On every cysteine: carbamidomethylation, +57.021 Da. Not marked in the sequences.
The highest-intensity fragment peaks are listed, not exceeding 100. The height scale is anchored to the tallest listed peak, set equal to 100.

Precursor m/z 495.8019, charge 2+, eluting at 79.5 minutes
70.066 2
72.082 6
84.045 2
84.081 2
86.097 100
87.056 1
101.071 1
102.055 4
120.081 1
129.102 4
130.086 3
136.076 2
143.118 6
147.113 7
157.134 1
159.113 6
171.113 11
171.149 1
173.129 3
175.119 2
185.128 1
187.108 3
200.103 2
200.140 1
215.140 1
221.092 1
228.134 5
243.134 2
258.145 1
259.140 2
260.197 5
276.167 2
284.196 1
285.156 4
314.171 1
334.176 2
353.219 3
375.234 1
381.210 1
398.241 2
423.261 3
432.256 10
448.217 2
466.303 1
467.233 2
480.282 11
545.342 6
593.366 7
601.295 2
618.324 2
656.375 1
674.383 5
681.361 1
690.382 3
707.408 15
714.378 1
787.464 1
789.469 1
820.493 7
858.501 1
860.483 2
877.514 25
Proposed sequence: LGLNLGYLK
Probability: 0.99
Lower-ranked matches: nothing close
PTMs: none | Chemical formula: C47H79N11O12 | Monoisotopic mass: 989.5910 Da | Precursor mass error: -1.7 ppm | Explained intensity: 74% | Bond coverage: 8 of 8 | Neutral mass: 989.589 Da | Order taken from the database: none
Explained peaks:
ion	m/z
immonium K-NH3	84.081
immonium L/I	86.097
immonium N	87.056
y(1)-H2O	129.102
y(1)-NH3	130.086
immonium Y	136.076
a(2)	143.118
y(1)	147.113
b(2)	171.113
int LN-CO	200.140
int GY	221.092
int LN	228.134
y(2)	260.197
b(3)	284.196
int GLN	285.156
int LGY	334.176
b(4)-NH3	381.210
b(4)	398.241
y(3)	423.261
int NLGY	448.217
y(4)	480.282
y(5)	593.366
y(6)-NH3	690.382
y(6)	707.408
b(7)-NH3	714.378
y(7)	820.493
y(8)-NH3	860.483
y(8)	877.514

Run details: The sample was prepared from Methylocystis hydrogenophila. Proteins were proteolysed with trypsin. Data acquired on Q Exactive.